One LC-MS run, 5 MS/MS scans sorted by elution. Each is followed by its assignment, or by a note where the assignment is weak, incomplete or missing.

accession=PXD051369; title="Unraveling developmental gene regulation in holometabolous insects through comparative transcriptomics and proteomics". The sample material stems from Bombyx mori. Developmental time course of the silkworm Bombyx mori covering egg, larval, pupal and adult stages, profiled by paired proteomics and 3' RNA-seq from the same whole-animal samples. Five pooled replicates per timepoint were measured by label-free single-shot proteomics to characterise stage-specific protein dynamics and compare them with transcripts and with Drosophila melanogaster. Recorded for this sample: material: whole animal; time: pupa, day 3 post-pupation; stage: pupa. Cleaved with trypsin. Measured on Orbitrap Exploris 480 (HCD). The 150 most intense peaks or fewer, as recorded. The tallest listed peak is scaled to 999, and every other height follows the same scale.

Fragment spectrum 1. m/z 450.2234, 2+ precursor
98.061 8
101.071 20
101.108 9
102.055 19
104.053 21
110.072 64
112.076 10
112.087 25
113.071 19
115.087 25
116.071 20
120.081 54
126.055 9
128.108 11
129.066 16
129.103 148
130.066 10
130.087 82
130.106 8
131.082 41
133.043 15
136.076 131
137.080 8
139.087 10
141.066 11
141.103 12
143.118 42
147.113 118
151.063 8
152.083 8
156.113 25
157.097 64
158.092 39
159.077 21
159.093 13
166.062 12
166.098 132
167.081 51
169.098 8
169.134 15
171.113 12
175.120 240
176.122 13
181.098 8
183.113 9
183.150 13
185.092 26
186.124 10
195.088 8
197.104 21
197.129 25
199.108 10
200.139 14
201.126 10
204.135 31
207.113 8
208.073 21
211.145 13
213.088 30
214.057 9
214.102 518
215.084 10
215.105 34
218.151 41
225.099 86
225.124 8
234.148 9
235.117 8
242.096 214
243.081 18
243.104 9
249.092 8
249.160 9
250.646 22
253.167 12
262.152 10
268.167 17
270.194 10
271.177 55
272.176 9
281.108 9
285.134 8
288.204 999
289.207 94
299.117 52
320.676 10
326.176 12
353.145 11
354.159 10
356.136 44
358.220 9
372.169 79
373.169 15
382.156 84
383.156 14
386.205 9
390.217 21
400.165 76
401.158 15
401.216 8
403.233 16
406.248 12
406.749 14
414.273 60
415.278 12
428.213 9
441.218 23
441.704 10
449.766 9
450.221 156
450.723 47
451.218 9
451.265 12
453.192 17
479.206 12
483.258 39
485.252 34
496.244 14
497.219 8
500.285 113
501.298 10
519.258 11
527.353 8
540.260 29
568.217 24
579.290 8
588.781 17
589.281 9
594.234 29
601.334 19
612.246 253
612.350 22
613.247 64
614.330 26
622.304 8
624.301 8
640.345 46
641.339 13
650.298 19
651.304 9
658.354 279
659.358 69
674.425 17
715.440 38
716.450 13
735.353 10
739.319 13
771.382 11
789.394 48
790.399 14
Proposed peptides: no peptide assigned

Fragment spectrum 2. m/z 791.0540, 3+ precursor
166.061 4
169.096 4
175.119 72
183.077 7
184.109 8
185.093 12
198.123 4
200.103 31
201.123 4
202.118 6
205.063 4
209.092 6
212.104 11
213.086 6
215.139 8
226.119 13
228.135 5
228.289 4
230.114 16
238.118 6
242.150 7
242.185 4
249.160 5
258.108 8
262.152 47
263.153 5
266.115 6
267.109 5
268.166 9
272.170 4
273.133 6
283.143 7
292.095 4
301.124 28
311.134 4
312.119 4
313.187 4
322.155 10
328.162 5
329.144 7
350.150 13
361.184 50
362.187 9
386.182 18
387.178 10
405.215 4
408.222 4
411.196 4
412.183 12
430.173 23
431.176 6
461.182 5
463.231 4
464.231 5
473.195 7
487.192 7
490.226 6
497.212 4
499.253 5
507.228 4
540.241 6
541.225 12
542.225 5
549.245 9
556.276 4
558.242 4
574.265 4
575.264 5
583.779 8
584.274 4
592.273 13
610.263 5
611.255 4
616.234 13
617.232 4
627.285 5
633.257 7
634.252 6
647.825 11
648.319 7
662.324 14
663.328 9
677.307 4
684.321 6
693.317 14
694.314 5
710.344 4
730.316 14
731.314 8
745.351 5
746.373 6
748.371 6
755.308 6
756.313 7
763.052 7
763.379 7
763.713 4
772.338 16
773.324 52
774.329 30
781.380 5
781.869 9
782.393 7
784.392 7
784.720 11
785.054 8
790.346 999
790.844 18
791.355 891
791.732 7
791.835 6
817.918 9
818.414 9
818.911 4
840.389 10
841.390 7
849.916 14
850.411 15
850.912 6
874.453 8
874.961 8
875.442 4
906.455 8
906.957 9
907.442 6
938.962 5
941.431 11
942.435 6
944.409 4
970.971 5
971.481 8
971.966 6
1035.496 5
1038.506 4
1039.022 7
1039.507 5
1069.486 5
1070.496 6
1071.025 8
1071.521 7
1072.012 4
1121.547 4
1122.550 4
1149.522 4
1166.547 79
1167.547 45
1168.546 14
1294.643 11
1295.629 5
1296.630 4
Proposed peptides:
- QTAEELGM[+15.9949]SIKPQTFTGGTDSR isolated at M+1: 90%
Theoretical neutral mass: 2369.1169 Da; Intensity explained: 18%; Bond coverage: 15 of 21; Organism: Bombyx mori; Residues the ladder does not order: G7-I10, G17-D20
Peaks accounted for:
175.119: y(1)
262.152: y(2)
592.273: y(6)
693.317: y(7)
840.389: y(8)
941.431: y(9)
1069.486: y(10)
1166.547: y(11)
583.779: y(11)(2+)
1294.643: y(12)
647.825: y(12)(2+)
849.916: y(16)(2+)
906.455: y(17)(2+)
970.971: y(18)(2+)
1035.496: y(19)(2+)
1071.025: y(20)(2+)
1121.547: y(21)(2+)
230.114: b(2)
574.265: y(6)-H2O
1149.522: y(11)-NH3
575.264: y(11)-NH3(2+)
817.918: y(16)-CH4SO(2+)
874.453: y(17)-CH4SO(2+)
1039.022: y(20)-CH4SO(2+)
212.104: b(2)-H2O
213.086: b(2)-NH3
283.143: b(3)-H2O
412.183: b(4)-H2O
541.225: b(5)-H2O
202.118: a(2)
292.095: internal-GM[+15.9949]S
431.176: internal-TAEE
263.153: y(2) 13C
542.225: b(5)-H2O 13C
694.314: y(7) 13C
818.414: y(16)-CH4SO(2+) 13C
818.911: y(16)-CH4SO(2+) 13C2
841.390: y(8) 13C
850.411: y(16)(2+) 13C
850.912: y(16)(2+) 13C2
874.961: y(17)-CH4SO(2+) 13C
906.957: y(17)(2+) 13C
942.435: y(9) 13C
1070.496: y(10) 13C
1071.521: y(20)(2+) 13C
1167.547: y(11) 13C
1168.546: y(11) 13C2

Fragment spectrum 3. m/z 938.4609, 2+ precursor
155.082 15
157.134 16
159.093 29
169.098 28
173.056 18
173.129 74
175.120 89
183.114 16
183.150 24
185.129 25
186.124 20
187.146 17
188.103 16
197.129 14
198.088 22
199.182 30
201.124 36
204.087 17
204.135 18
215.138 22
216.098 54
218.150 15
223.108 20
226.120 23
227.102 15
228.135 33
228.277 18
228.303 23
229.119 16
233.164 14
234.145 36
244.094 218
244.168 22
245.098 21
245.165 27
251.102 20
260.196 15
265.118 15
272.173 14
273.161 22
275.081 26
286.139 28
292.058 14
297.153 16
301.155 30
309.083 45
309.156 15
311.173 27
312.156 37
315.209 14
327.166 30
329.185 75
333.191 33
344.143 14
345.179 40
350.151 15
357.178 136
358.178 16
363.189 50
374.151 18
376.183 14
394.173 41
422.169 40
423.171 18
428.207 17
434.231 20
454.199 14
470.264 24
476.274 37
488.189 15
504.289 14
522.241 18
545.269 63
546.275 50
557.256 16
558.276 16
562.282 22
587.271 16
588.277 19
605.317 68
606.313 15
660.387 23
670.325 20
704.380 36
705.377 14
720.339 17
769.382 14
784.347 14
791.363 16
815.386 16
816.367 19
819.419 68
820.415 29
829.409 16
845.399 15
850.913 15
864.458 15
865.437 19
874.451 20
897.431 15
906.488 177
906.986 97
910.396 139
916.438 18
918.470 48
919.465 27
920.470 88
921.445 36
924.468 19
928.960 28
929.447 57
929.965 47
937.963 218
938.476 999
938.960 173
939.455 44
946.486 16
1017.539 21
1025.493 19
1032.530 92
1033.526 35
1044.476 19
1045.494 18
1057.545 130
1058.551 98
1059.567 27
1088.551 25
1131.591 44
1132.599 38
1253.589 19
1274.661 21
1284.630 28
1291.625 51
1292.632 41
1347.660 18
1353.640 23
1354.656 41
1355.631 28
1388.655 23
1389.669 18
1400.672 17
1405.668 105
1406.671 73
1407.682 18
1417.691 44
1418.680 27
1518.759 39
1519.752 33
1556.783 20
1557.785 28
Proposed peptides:
- GDALINC[+57.0215]VNVDVEIESK isolated at M+1: 99%
Theoretical neutral mass: 1873.9091 Da; Intensity explained: 31%; Bond coverage: 14 of 16; Organism: Bombyx mori; Residues the ladder does not order: G1-D2, S16-K17
Peaks accounted for:
234.145: y(2)
363.189: y(3)
476.274: y(4)
605.317: y(5)
704.380: y(6)
819.419: y(7)
918.470: y(8)
1032.530: y(9)
1131.591: y(10)
1291.625: y(11)
1405.668: y(12)
1518.759: y(13)
173.056: b(2)
244.094: b(3)
357.178: b(4)
470.264: b(5)
345.179: y(3)-H2O
1388.655: y(12)-NH3
1253.589: b(12)-NH3
216.098: a(3)
329.185: a(4)
928.960: p-H2O(2+)
929.447: p-NH3(2+)
937.963: p(2+)
344.143: internal-DVE
374.151: internal-NC[+57.0215]V
245.098: b(3) 13C
358.178: b(4) 13C
919.465: y(8) 13C
1033.526: y(9) 13C
1132.599: y(10) 13C
1292.632: y(11) 13C
1389.669: y(12)-NH3 13C
1406.671: y(12) 13C
1407.682: y(12) 13C2
1519.752: y(13) 13C

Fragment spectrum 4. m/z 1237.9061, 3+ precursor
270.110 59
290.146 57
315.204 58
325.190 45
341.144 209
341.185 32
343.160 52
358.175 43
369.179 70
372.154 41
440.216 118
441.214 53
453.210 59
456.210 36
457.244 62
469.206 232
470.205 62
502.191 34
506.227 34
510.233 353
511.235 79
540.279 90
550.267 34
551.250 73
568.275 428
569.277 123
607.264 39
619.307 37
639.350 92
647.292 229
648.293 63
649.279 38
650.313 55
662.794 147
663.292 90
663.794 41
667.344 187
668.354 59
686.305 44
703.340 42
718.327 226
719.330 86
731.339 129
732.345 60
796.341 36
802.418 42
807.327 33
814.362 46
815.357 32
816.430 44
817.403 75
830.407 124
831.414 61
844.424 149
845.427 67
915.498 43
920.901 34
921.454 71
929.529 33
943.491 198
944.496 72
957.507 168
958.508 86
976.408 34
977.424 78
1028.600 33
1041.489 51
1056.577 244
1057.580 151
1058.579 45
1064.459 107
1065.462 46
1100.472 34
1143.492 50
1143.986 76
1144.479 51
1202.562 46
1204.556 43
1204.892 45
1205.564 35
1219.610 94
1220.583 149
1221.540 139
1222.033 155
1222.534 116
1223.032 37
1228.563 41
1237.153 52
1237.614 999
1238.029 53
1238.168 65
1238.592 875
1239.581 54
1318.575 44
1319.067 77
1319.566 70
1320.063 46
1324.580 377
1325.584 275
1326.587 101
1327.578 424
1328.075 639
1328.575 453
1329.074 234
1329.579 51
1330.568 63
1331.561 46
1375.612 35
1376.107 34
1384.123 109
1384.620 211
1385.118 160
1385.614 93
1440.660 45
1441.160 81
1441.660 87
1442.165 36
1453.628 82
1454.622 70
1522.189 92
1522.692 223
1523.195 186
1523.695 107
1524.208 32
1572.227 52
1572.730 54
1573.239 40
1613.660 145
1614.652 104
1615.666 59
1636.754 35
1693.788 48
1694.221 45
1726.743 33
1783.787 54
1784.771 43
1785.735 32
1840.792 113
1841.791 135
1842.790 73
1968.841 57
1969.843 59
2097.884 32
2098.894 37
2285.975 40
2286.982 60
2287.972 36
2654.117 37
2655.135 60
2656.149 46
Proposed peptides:
- VPQDQVYLLPDGVSTEQGGLC[+57.0215]EPYSC[+57.0215]VAHGYDR isolated at M+2: 99%
Theoretical neutral mass: 3708.6825 Da; Intensity explained: 70%; Bond coverage: 25 of 32; Organism: Bombyx mori; Residues the ladder does not order: V1-Q3, P10-D11, G12-V13, S14-T15, P23-Y24, D32-R33
Peaks accounted for:
290.146: y(2)
453.210: y(3)
510.233: y(4)
647.292: y(5)
718.327: y(6)
817.403: y(7)
977.424: y(8)
1064.459: y(9)
1324.580: y(11)
662.794: y(11)(2+)
1453.628: y(12)
1613.660: y(13)
807.327: y(13)(2+)
1726.743: y(14)
1783.787: y(15)
1840.792: y(16)
920.901: y(16)(2+)
1968.841: y(17)
2097.884: y(18)
2285.975: y(20)
1143.492: y(20)(2+)
1221.540: y(22)(2+)
2654.117: y(24)
1327.578: y(24)(2+)
1384.123: y(25)(2+)
1440.660: y(26)(2+)
1522.189: y(27)(2+)
325.190: b(3)
440.216: b(4)
568.275: b(5)
667.344: b(6)
830.407: b(7)
943.491: b(8)
1056.577: b(9)
976.408: y(17)-NH3(2+)
1318.575: y(24)-H2O(2+)
1375.612: y(25)-NH3(2+)
550.267: b(5)-H2O
551.250: b(5)-NH3
650.313: b(6)-NH3
540.279: a(5)
639.350: a(6)
802.418: a(7)
915.498: a(8)
270.110: internal-PDG
343.160: internal-DQV
369.179: internal-PDGV
372.154: internal-QDQ
456.210: internal-PDGVS
469.206: internal-PQDQ
506.227: internal-DQVY
731.339: internal-PQDQVY
470.205: internal-PQDQ 13C
511.235: y(4) 13C
569.277: b(5) 13C
648.293: y(5) 13C
663.292: y(11)(2+) 13C
663.794: y(11)(2+) 13C2
719.330: y(6) 13C
732.345: internal-PQDQVY 13C
831.414: b(7) 13C
944.496: b(8) 13C
1057.580: b(9) 13C
1058.579: b(9) 13C2
1065.462: y(9) 13C
1143.986: y(20)(2+) 13C
1144.479: y(20)(2+) 13C2
1222.033: y(22)(2+) 13C
1222.534: y(22)(2+) 13C2
1223.032: y(22)(2+) 13C3
1319.067: y(24)-H2O(2+) 13C
1319.566: y(24)-H2O(2+) 13C2
1320.063: y(24)-H2O(2+) 13C3
1325.584: y(11) 13C
1326.587: y(11) 13C2
1328.075: y(24)(2+) 13C
1328.575: y(24)(2+) 13C2
1329.074: y(24)(2+) 13C3
1376.107: y(25)-NH3(2+) 13C
1384.620: y(25)(2+) 13C
1385.118: y(25)(2+) 13C2
1385.614: y(25)(2+) 13C3
1441.160: y(26)(2+) 13C
1441.660: y(26)(2+) 13C2
1442.165: y(26)(2+) 13C3
1454.622: y(12) 13C
1522.692: y(27)(2+) 13C
1523.195: y(27)(2+) 13C2
1523.695: y(27)(2+) 13C3
1614.652: y(13) 13C
1615.666: y(13) 13C2
1841.791: y(16) 13C
1842.790: y(16) 13C2
1969.843: y(17) 13C
2098.894: y(18) 13C
2286.982: y(20) 13C
2287.972: y(20) 13C2
2655.135: y(24) 13C
2656.149: y(24) 13C2

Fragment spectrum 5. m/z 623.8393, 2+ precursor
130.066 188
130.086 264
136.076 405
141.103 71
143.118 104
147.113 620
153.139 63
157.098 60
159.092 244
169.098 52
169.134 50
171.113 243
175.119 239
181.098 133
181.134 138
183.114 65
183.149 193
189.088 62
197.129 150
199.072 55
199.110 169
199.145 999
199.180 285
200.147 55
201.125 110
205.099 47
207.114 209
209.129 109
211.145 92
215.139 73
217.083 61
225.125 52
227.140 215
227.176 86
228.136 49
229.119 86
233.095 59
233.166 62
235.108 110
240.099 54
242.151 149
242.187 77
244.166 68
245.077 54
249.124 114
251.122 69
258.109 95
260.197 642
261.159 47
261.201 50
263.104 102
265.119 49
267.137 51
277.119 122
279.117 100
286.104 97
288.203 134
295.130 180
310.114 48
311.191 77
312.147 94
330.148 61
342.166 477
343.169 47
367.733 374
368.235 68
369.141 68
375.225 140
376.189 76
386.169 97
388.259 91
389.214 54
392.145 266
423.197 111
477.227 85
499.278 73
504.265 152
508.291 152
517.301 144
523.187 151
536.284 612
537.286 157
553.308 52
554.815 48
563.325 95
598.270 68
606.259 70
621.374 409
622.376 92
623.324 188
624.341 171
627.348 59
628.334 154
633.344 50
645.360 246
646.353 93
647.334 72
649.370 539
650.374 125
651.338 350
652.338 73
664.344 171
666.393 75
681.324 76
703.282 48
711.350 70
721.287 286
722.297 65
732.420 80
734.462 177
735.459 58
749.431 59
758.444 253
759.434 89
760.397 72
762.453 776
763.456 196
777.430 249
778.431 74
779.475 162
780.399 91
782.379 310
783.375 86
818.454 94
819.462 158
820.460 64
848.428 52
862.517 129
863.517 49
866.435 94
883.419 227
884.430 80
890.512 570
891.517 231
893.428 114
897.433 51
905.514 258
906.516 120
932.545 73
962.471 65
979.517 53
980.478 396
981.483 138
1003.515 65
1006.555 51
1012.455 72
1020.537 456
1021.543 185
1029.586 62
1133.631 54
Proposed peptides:
- [+42.0106]-ALDFIQEQLK: 85%
Theoretical neutral mass: 1245.6605 Da; Intensity explained: 26%; Bond coverage: 9 of 9; Residues the ladder does not order: none
Peaks accounted for:
147.113: y(1)
260.197: y(2)
388.259: y(3)
517.301: y(4)
645.360: y(5)
758.444: y(6)
905.514: y(7)
1020.537: y(8)
1133.631: y(9)
227.140: b(2)
342.166: b(3)
130.086: y(1)-NH3
242.187: y(2)-H2O
627.348: y(5)-H2O
628.334: y(5)-NH3
1003.515: y(8)-NH3
209.129: b(2)-H2O
199.145: a(2)
376.189: internal-LDF
386.169: internal-QEQ
200.147: a(2) 13C
261.201: y(2) 13C
343.169: b(3) 13C
906.516: y(7) 13C
1021.543: y(8) 13C